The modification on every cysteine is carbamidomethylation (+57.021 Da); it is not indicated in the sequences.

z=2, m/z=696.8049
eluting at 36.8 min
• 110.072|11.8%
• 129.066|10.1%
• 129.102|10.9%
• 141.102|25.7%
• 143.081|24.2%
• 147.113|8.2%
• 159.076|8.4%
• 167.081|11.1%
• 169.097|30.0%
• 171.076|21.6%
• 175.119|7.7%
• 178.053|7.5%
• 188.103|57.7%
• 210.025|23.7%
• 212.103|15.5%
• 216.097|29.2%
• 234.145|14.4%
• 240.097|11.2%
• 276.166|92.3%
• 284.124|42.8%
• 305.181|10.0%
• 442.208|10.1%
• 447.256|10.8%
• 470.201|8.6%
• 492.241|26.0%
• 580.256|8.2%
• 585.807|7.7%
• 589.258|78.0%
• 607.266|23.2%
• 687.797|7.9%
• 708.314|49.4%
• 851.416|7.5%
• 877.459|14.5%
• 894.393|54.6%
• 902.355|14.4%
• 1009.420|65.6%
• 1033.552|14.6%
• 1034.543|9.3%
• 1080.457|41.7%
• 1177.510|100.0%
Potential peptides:
* NTPADWTDTDTR | 99%
Monoisotopic mass: 1391.5953 Da | Backbone bonds with an ion: 9 of 11 | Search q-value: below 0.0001 | Protein match: Transketolase (RAM_14275, A0A9R0NVE1) | Position in protein: 17-28 | Neutral mass: 1391.595 Da | Residues whose order the peaks leave open: N1-T2, T9-D10
Peak annotations:
• 110.072|11.8% unassigned
• 129.066|10.1% unassigned
• 129.102|10.9% unassigned
• 141.102|25.7% internal PA-CO
• 143.081|24.2% unassigned
• 147.113|8.2% unassigned
• 159.076|8.4% unassigned
• 167.081|11.1% unassigned
• 169.097|30.0% internal PA
• 171.076|21.6% unassigned
• 175.119|7.7% y1
• 178.053|7.5% unassigned
• 188.103|57.7% a2
• 210.025|23.7% unassigned
• 212.103|15.5% unassigned
• 216.097|29.2% b2
• 234.145|14.4% unassigned
• 240.097|11.2% unassigned
• 276.166|92.3% y2
• 284.124|42.8% internal PAD
• 305.181|10.0% unassigned
• 442.208|10.1% unassigned
• 447.256|10.8% unassigned
• 470.201|8.6% internal PADW
• 492.241|26.0% y4
• 580.256|8.2% y10-H2O^2+
• 585.807|7.7% unassigned
• 589.258|78.0% y10^2+
• 607.266|23.2% y5
• 687.797|7.9% precursor-H2O^2+
• 708.314|49.4% y6
• 851.416|7.5% unassigned
• 877.459|14.5% unassigned
• 894.393|54.6% y7
• 902.355|14.4% unassigned
• 1009.420|65.6% y8
• 1033.552|14.6% unassigned
• 1034.543|9.3% unassigned
• 1080.457|41.7% y9
• 1177.510|100.0% y10

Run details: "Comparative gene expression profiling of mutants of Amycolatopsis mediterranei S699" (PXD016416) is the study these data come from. The sample analysed here came from Amycolatopsis mediterranei S699. Cells lysed in SDS/DTT buffer with heat-freeze cycles and bead beating, acetone/TCA precipitation, trypsin digestion (in-solution or in-gel), nanoLC C18 reversed-phase with data-dependent MS/MS on an Orbitrap. Recorded for this sample: material: cells. Digest: trypsin. Instrument | Q Exactive.